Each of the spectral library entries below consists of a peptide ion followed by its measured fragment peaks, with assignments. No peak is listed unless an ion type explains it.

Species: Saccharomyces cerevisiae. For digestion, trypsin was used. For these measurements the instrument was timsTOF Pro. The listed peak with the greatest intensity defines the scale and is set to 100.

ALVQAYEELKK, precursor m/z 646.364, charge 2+
{275.206, 3} y2
{284.196, 2} b3
{388.287, 2} y3
{412.262, 3} b4
{483.300, 1} b5
{495.766, 6} y8-H2O²⁺
{496.255, 5} y8-NH3²⁺
{517.331, 7} y4
{554.306, 19} y9²⁺
{602.337, 1} y10-NH3²⁺
{637.855, 3} p-NH3²⁺
{809.440, 22} y6
{862.463, 2} y7-H2O
{880.475, 39} y7
{991.498, 6} y8-NH3
{1008.537, 28} y8
{1107.599, 6} y9
{1220.680, 9} y10
{1291.722, 100} p
Match probability: 99%

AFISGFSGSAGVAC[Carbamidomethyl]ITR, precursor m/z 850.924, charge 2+
{276.167, 9} y2
{332.201, 17} b3
{419.228, 8} b4
{458.234, 8} b5-H2O
{476.247, 10} b5
{549.281, 17} y4
{595.320, 11} a6
{605.314, 3} b6-H2O
{620.315, 25} y5
{623.317, 32} b6
{641.808, 4} y13²⁺
{682.353, 3} a7
{685.322, 17} y14²⁺
{710.345, 15} b7
{719.388, 4} y6
{749.364, 3} b8-H2O
{776.402, 30} y7
{847.442, 14} y8
{907.426, 10} b10-H2O
{925.432, 8} b10
{934.480, 16} y9
{982.462, 3} b11
{991.495, 26} y10
{1078.527, 24} y11
{1282.620, 5} y13
{1369.642, 6} y14
{1482.727, 33} y15
{1700.836, 100} p
Match probability: 99%

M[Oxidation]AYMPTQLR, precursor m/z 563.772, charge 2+
{219.078, 2} b2
{242.150, 3} internal QL
{307.689, 2} y5²⁺
{318.143, 8} b3-CH4SO
{327.163, 2} internal PTQ
{354.148, 14} a3
{364.129, 2} b3-H2O
{382.141, 40} b3
{416.258, 2} y3
{513.183, 5} b4
{517.305, 9} y4
{596.349, 2} y5-H2O
{614.359, 100} y5
{728.377, 2} y6-NH3
{745.400, 49} y6
{908.466, 20} y7
{979.500, 4} y8
{1126.533, 13} p
Match probability: 99%

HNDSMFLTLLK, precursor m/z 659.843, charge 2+
{252.108, 1} b2
{260.194, 1} y2
{373.282, 1} y3
{474.328, 2} y4
{585.207, 1} b5
{650.829, 2} p-H2O²⁺
{732.276, 4} b6
{845.354, 2} b7
{928.396, 5} b8-H2O
{946.409, 5} b8
{1041.474, 3} b9-H2O
{1059.498, 1} b9
{1067.581, 3} y9
{1181.619, 2} y10
{1318.679, 100} p
Match probability: 99%

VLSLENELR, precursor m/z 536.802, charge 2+
{213.159, 4} b2
{282.178, 3} b3-H2O
{300.191, 3} b3
{400.219, 3} y3-NH3
{486.221, 3} internal LENE
{514.261, 8} y4-NH3
{527.794, 7} p-H2O²⁺
{531.289, 14} y4
{642.317, 5} y5-H2O
{660.328, 49} y5
{773.410, 22} y6
{842.439, 2} y7-H2O
{843.414, 2} y7-NH3
{860.441, 100} y7
{973.527, 9} y8
Match probability: 99%